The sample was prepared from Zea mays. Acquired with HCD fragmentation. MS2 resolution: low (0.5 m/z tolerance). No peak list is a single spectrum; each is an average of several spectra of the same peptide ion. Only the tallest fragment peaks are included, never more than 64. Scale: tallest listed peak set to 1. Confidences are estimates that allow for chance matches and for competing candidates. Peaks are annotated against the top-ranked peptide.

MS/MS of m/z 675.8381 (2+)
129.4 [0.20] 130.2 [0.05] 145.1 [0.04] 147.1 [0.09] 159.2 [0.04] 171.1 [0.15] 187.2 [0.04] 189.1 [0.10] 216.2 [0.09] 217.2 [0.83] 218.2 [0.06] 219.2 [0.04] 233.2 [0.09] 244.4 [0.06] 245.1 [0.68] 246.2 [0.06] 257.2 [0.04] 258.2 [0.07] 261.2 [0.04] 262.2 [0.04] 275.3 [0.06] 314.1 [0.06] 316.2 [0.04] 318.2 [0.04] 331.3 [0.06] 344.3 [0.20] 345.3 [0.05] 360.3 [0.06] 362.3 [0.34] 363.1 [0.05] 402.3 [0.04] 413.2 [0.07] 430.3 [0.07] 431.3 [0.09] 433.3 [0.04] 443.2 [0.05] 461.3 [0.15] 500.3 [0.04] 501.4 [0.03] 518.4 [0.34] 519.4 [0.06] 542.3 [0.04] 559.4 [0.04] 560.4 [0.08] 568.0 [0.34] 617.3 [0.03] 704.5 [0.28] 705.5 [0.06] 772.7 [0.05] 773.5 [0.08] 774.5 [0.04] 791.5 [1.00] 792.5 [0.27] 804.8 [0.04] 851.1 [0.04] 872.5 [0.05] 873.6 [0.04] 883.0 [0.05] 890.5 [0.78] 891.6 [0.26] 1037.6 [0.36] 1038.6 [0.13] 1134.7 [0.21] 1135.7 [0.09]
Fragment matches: 147.1: y1 +K | 275.3: y2 +Q | 362.3: y3 +S | 518.4: y5 +GV | 704.5: y6 +W | 791.5: y7 +S | 890.5: y8 +V | 1037.6: y9 +F | 1134.7: y10 +P | 568.0: y10^2 | 217.2: b2 +TD | 314.1: b3 +P | 560.4: b5 +FV | 257.2: y2-H2O | 258.2: y2-NH3 | 344.3: y3-H2O | 500.3: y5-H2O | 773.5: y7-H2O | 443.2: b4-H2O | 542.3: b5-H2O | 189.1: a2 | 433.3: a4 | 461.3: b4 or y4 | 159.2: imm(W) | 363.1: y3 iso1 | 705.5: y6 iso1 | 792.5: y7 iso1 | 891.6: y8 iso1 | 1038.6: y9 iso1 | 1135.7: y10 iso1
Proposed sequence: TDPFVSWGVSQK - 99%
Calculated monoisotopic mass: 1349.6616 Da; Intensity explained: 71%; Order not shown by the fragments: T1-D2, G8-V9